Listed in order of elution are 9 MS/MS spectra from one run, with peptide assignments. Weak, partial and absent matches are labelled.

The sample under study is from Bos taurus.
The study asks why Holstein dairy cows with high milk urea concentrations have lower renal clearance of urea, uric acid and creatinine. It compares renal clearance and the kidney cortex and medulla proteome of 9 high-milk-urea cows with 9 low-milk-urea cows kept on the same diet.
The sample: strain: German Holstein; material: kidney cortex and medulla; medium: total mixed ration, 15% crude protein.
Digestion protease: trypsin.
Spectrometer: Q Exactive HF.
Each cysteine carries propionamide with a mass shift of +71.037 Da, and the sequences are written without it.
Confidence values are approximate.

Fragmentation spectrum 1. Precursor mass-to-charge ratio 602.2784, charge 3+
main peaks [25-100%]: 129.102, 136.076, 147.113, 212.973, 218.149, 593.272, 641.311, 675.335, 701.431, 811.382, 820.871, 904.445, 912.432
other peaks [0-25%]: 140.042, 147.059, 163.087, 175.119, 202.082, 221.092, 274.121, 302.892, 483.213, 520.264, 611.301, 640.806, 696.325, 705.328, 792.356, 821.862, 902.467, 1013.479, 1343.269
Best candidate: YGCEGPSHGGLPGASSEK as its M+1 isotope
Certainty: 0.90
Formula: C75H114N22O28S; Theoretical neutral mass: 1802.7894 Da; Share of listed intensity explained: 45%; Protein's organism: Bos taurus
Marked peaks: 129.102 -> y1-H2O, 136.076 -> immonium Y, 147.113 -> y1, 221.092 -> b2, 520.264 -> y11++, 640.806 -> y14++, 641.311 -> y14++ iso1, 675.335 -> y7, 696.325 -> y15-H2O++, 705.328 -> y15++, 792.356 -> y16++, 820.871 -> y17++, 902.467 -> y10

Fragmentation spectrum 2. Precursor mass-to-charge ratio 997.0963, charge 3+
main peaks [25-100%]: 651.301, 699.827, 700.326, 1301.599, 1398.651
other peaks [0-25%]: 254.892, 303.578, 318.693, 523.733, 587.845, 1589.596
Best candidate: KWENEEEEEEEQPPPTEASASAEEGR as its M+2 isotope
Certainty: 0.60
Marked peaks: 651.301 -> y13++, 699.827 -> y14++, 700.326 -> y14++ iso1, 1301.599 -> y13, 1398.651 -> y14, 1589.596 -> b12

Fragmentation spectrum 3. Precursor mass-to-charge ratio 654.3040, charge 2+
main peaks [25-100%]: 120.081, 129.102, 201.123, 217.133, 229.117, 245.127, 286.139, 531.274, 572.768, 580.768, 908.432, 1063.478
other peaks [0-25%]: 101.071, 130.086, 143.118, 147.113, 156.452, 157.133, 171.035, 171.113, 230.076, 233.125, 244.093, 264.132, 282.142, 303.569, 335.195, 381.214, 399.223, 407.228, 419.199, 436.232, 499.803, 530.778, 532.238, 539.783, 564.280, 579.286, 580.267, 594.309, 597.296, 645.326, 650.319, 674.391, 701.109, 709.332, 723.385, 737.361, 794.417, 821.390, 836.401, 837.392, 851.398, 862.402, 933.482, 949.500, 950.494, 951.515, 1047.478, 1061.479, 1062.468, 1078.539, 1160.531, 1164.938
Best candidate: FPPDNSAP[Oxidation]YGAR
Certainty: 0.70
Marked peaks: 120.081 -> immonium F, 217.133 -> a2, 245.127 -> b2, 532.238 -> y10++, 579.286 -> y5, 580.768 -> y11++, 650.319 -> y6, 737.361 -> y7, 851.398 -> y8, 1063.478 -> y10, 1160.531 -> y11

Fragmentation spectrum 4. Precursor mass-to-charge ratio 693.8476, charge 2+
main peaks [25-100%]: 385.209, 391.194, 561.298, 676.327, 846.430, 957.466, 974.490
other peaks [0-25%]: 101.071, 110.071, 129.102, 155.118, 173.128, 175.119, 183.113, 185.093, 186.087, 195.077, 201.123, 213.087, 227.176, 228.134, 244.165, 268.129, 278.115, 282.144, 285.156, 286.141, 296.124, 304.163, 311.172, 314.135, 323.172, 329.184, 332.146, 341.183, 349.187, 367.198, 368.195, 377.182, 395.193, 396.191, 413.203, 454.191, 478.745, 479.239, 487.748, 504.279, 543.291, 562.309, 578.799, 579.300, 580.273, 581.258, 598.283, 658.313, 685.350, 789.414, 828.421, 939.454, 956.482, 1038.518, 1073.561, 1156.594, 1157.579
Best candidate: ET[Dehydrated]TVQGLDGLSER
Certainty: 0.50
Alternatives: E[Dehydrated]TTVQGLDGLSER 0.30; ETT[Dehydrated]VQGLDGLSER 0.10
Too few site-determining ions to place the modification firmly.
Protein's organism: Bos taurus
Marked peaks, taking the likeliest candidate: 101.071 -> immonium Q, 173.128 -> internal-TV-CO, 175.119 -> y1, 183.113 -> internal-TV-H2O, 185.093 -> a2, 186.087 -> internal-QG, 195.077 -> b2-H2O, 201.123 -> internal-TV, 213.087 -> b2, 228.134 -> internal-VQ, 285.156 -> internal-VQG, 286.141 -> a3, 296.124 -> b3-H2O, 304.163 -> y2, 311.172 -> internal-TVQ-H2O, 314.135 -> b3, 329.184 -> internal-TVQ, 385.209 -> a4, 391.194 -> y3, 395.193 -> b4-H2O, 413.203 -> b4, 478.745 -> y9-H2O++, 479.239 -> y9-NH3++, 487.748 -> y9++, 504.279 -> y4, 543.291 -> y5-H2O, 561.298 -> y5, 578.799 -> y11-H2O++, 579.300 -> y11-H2O++ iso1, 580.273 -> b6-H2O, 581.258 -> b6-NH3, 598.283 -> b6, 658.313 -> y6-H2O, 676.327 -> y6, 789.414 -> y7, 828.421 -> y8-H2O, 846.430 -> y8, 956.482 -> y9-H2O, 957.466 -> y9-NH3, 974.490 -> y9, 1073.561 -> y10, 1156.594 -> y11-H2O, 1157.579 -> y11-NH3

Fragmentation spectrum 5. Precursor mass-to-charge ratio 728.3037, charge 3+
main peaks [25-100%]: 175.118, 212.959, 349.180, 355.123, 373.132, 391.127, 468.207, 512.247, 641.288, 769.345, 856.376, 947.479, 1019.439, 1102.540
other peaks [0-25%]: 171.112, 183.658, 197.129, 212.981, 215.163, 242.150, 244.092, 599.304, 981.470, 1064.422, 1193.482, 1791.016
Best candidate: EDQLLCTDCYSQEYSSR as its M+1 isotope
Certainty: 0.99
Formula: C89H136N24O36S2; Theoretical neutral mass: 2180.8990 Da; Share of listed intensity explained: 70%; Protein's organism: Bos taurus
Marked peaks: 175.118 -> y1, 242.150 -> internal-QL, 244.092 -> internal-DQ, 349.180 -> y3, 355.123 -> b3-H2O, 373.132 -> b3, 391.127 -> internal-CTD, 468.207 -> b4-H2O, 512.247 -> y4, 599.304 -> b5, 641.288 -> y5, 769.345 -> y6, 856.376 -> y7, 1019.439 -> y8, 1193.482 -> y9

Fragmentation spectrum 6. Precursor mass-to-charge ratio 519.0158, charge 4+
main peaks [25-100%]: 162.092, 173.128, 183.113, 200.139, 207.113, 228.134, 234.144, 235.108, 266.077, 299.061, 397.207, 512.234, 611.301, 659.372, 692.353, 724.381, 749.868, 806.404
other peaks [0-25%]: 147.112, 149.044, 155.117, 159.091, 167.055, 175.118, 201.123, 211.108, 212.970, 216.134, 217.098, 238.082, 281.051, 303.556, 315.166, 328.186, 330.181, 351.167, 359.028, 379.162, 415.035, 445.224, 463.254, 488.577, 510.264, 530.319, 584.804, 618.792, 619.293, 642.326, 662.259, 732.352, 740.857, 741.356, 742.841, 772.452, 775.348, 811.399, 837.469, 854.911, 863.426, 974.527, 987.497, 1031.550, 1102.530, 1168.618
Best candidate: FSLNLN[Deamidated]TNHGHILVDYSK
Certainty: 0.85
Alternatives: FSLNLNTN[Deamidated]HGHILVDYSK 0.10
Too few site-determining ions to place the modification firmly.
Formula: C93H141N25O29; Theoretical neutral mass: 2072.0327 Da; Share of listed intensity explained: 65%; Protein's organism: Bos taurus
Marked peaks, taking the likeliest candidate: 147.112 -> y1, 173.128 -> internal-SL-CO, 183.113 -> internal-SL-H2O, 200.139 -> internal-LN-CO, 201.123 -> internal-SL, 207.113 -> a2, 216.134 -> y2-H2O, 217.098 -> b2-H2O, 228.134 -> internal-LN, 234.144 -> y2, 235.108 -> b2, 315.166 -> internal-SLN, 328.186 -> internal-LVD, 330.181 -> b3-H2O, 397.207 -> y3, 512.234 -> y4, 584.804 -> y10++, 611.301 -> y5, 618.792 -> b11++, 619.293 -> b11++ iso1, 692.353 -> y12++, 724.381 -> y6, 740.857 -> y13-H2O++, 741.356 -> y13-NH3++, 749.868 -> y13++, 806.404 -> y14++, 837.469 -> y7, 854.911 -> y15-NH3++, 863.426 -> y15++, 974.527 -> y8, 1031.550 -> y9, 1168.618 -> y10

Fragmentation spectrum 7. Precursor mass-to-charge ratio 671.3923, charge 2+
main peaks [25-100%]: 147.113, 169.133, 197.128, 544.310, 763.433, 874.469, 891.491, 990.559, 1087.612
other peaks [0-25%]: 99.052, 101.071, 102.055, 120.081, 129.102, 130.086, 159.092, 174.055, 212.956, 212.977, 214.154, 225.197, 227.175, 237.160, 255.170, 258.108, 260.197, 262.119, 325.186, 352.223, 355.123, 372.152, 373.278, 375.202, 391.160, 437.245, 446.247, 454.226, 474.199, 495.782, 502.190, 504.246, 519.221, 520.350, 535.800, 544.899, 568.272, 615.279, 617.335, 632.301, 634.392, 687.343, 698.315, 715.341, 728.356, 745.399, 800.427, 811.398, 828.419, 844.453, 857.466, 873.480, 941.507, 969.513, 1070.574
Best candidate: [Formyl]-LLPVQENFLLK
Certainty: 0.75
Marked peaks: 101.071 -> immonium Q, 102.055 -> immonium E, 120.081 -> immonium F, 129.102 -> y1-H2O, 130.086 -> y1-NH3, 147.113 -> y1, 169.133 -> internal-PV-CO, 197.128 -> internal-PV, 227.175 -> a2, 237.160 -> b2-H2O, 255.170 -> b2, 258.108 -> internal-QE, 260.197 -> y2, 262.119 -> internal-NF, 325.186 -> internal-PVQ, 352.223 -> b3, 372.152 -> internal-QEN, 373.278 -> y3, 375.202 -> internal-NFL, 391.160 -> internal-ENF, 437.245 -> y7-H2O++, 446.247 -> y7++, 454.226 -> internal-PVQE, 495.782 -> y8++, 504.246 -> internal-ENFL, 519.221 -> internal-QENF, 520.350 -> y4, 535.800 -> y9-NH3++, 544.310 -> y9++, 568.272 -> internal-PVQEN, 634.392 -> y5, 715.341 -> internal-PVQENF, 763.433 -> y6, 873.480 -> y7-H2O, 874.469 -> y7-NH3, 891.491 -> y7, 990.559 -> y8, 1087.612 -> y9

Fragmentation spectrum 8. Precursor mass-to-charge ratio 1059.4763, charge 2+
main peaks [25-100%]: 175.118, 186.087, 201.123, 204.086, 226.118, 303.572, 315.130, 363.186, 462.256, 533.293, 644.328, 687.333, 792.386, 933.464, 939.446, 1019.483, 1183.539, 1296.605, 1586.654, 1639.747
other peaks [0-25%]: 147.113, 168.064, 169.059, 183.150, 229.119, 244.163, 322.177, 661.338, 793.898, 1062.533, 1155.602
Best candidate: GQEYDDLLDEFMQAVTDK as its M+1 isotope
Certainty: 0.99
Formula: C91H137N21O35S; Theoretical neutral mass: 2115.9307 Da; Share of listed intensity explained: 61%; Protein's organism: Bos taurus
Marked peaks: 147.113 -> y1, 169.059 -> b2-NH3, 186.087 -> b2, 201.123 -> internal-VT, 229.119 -> internal-DL, 315.130 -> b3, 363.186 -> y3, 462.256 -> y4, 533.293 -> y5, 644.328 -> y6-NH3, 792.386 -> y7, 939.446 -> y8, 1183.539 -> y10, 1296.605 -> y11, 1639.747 -> y14

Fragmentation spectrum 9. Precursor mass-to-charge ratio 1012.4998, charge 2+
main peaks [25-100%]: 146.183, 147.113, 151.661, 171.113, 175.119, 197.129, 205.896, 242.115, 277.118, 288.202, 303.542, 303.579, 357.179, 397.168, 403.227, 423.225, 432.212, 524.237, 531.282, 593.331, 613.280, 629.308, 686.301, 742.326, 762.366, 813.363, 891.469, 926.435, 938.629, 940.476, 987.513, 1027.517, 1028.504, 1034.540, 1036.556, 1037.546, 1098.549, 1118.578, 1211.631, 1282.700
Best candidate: [Formyl]-VPSTEAEALASSLM[Oxidation]GLFEK
Certainty: 0.85
Formula: C88H142N20O32S; Theoretical neutral mass: 2022.9820 Da; Share of listed intensity explained: 43%; Protein's organism: Bos taurus
Marked peaks: 147.113 -> y1, 171.113 -> internal-GL, 197.129 -> a2, 277.118 -> internal-FE, 423.225 -> y3, 524.237 -> b5-H2O, 593.331 -> y5, 613.280 -> b6, 742.326 -> b7, 813.363 -> b8, 926.435 -> b9, 940.476 -> y8, 1027.517 -> y9, 1098.549 -> y10, 1211.631 -> y11